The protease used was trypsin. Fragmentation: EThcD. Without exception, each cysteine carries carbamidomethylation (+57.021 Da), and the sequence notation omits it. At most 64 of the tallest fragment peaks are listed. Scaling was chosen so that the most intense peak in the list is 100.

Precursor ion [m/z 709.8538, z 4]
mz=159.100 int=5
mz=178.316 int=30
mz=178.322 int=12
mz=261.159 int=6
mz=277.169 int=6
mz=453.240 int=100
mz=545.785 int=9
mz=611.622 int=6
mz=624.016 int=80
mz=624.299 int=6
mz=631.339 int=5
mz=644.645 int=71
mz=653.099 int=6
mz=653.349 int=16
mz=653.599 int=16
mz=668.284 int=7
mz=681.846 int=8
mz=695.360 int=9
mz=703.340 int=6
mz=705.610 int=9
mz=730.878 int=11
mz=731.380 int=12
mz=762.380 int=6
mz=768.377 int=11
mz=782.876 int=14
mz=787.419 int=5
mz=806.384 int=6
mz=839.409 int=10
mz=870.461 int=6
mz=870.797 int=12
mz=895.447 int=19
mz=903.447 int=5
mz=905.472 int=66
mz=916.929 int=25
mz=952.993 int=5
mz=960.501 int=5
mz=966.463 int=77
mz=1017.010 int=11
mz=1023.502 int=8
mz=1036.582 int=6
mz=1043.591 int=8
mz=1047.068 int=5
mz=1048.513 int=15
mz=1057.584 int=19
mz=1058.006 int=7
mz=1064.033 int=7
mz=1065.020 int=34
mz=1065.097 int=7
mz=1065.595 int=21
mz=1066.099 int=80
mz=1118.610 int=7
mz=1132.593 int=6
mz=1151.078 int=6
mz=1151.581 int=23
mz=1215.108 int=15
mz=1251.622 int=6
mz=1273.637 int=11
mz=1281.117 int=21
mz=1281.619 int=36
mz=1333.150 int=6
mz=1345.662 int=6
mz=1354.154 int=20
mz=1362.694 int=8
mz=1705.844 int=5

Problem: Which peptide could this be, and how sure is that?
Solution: MKDWLDEIKWDSDGLVPAIAQDYK
Conf.: very high, 99%

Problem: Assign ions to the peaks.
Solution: 453.240: y8^2, 966.463: b16^2, 644.645: b16^3, 905.472: y8, 1281.619: z22^2 13C, 916.929: b15^2, 1281.117: z22^2, 1354.154: c23^2, 895.447: z16^2, 1048.513: c8, 1215.108: c21^2, 782.876: c12^2, 839.409: y15^2, 1362.694: c10, 1023.502: c17^2, 681.846: c10^2, 277.169: c2, 611.622: b15^3, 1151.078: c20^2, 806.384: c6, 1345.662: b10, 624.299: y5

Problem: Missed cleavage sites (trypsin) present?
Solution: 2 skipped, after K2 and K9.

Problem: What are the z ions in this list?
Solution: z16 and z22.

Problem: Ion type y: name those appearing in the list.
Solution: y5, y8 and y15.

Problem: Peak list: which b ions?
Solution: b10, b15 and b16.